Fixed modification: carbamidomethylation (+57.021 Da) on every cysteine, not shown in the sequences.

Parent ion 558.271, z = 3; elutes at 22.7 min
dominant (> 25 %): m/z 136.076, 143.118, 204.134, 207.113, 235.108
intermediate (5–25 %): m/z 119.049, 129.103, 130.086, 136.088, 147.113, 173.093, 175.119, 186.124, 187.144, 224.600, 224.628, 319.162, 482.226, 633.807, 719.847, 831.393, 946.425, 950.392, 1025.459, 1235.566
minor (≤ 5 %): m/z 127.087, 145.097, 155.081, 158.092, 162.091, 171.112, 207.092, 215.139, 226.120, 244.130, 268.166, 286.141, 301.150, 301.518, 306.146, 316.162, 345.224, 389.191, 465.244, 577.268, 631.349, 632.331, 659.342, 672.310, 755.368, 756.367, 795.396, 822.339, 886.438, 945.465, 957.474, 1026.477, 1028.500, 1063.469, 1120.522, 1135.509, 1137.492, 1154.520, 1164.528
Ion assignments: y1 +K at 147.113, y2 +G at 204.134, y3 +N[Deamidated] at 319.162, y4 +Y at 482.226, y9 at 1025.459, y10++ +Q at 577.268, y11++ +I at 633.807, y13++ +AT at 719.847, y14++ +A at 755.368, b2 +YA at 235.108, b3 +A at 306.146, y1-H2O at 129.103, y1-NH3 at 130.086, y2-H2O at 186.124, y3-H2O at 301.150, y10-H2O at 1135.509, a2 at 207.113, int(AT-CO) at 145.097, int(AT-H2O) at 155.081, int(AT) at 173.093, int(TI-CO) at 187.144, int(TI) at 215.139, int(AAT-H2O) at 226.120, int(AAT) at 244.130, Y immonium at 136.076
Candidates, best first:
* YAATIQSQRGDYN[Deamidated]GK [0.99]
Formula: C71H109N21O26
Theoretical neutral mass: 1671.7853 Da
Matched intensity: 61%
Order not fixed by the main ion series: S7-D11

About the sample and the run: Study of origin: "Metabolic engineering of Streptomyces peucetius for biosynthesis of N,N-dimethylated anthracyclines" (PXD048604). The analysed material came from Streptomyces peucetius subsp. caesius. Protein cleavage by trypsin. These are HCD spectra acquired on Q Exactive HF.